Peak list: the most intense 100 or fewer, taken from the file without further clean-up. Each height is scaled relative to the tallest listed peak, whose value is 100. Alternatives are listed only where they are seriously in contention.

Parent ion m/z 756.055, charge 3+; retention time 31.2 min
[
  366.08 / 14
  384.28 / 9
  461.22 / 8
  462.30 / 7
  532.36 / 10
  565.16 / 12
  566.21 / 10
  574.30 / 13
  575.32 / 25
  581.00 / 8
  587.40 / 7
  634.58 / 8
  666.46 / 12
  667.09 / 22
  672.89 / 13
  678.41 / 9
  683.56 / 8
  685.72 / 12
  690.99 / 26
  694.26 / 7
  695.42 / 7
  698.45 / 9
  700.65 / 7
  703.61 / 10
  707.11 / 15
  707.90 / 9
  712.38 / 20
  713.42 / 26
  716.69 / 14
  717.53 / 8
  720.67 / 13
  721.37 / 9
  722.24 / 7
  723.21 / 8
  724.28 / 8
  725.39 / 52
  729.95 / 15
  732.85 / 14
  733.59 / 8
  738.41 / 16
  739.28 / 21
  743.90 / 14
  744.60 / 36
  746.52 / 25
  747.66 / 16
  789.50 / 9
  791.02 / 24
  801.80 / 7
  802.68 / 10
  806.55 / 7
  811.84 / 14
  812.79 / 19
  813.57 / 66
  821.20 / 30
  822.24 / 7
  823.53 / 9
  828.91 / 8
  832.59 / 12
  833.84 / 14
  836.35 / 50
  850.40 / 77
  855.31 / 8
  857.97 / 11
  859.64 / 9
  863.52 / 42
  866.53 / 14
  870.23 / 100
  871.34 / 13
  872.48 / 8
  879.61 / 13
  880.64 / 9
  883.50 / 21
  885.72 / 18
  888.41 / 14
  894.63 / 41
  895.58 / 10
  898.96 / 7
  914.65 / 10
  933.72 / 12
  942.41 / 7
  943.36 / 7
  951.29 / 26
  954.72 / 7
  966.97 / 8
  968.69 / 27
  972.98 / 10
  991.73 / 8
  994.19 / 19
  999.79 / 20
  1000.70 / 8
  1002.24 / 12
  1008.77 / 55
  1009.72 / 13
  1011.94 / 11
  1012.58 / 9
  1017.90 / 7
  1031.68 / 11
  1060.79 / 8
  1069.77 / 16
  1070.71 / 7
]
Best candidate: SYDLFKNYLNEYEKKSPK
Confidence: very high
PTMs: none | Formula: C105H156N24O32 | Theoretical neutral mass: 2265.1317 Da | Explained intensity: 20% | Cleavages seen: 8 of 17 | Protein's organism: Mesomycoplasma hyopneumoniae | Precursor neutral mass: 2265.143 Da | Order not shown by the fragments: S1-D3, K6-E11, Y12-E13
What each peak is: 850.40 b7-H2O, 1008.77 y16²⁺ or y8, 894.63 y14²⁺, 821.20 y13²⁺, 968.69 b15²⁺, 951.29 y15²⁺, 366.08 b3, 879.61 y7, 1011.94 b16²⁺, 880.64 y7 iso1, 1060.79 b17²⁺, 694.26 b11²⁺, 587.40 y5

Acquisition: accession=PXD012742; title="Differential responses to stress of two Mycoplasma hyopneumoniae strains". The study covers Mesomycoplasma hyopneumoniae J and Mesomycoplasma hyopneumoniae 7448. The study compares proteome responses to heat and oxidative stress between a pathogenic (7448) and a non-pathogenic (J) strain of Mycoplasma hyopneumoniae. Cultures of each strain were grown under control or stress conditions, with biological replicates each analysed twice by LC-MS/MS. Sample conditions: strain: 7448; treatment: control (no stress). Proteolytic enzyme: trypsin. Spectra were acquired by CID fragmentation; the instrument was LTQ Orbitrap Elite. Expect fragment mass errors of up to 0.5 m/z.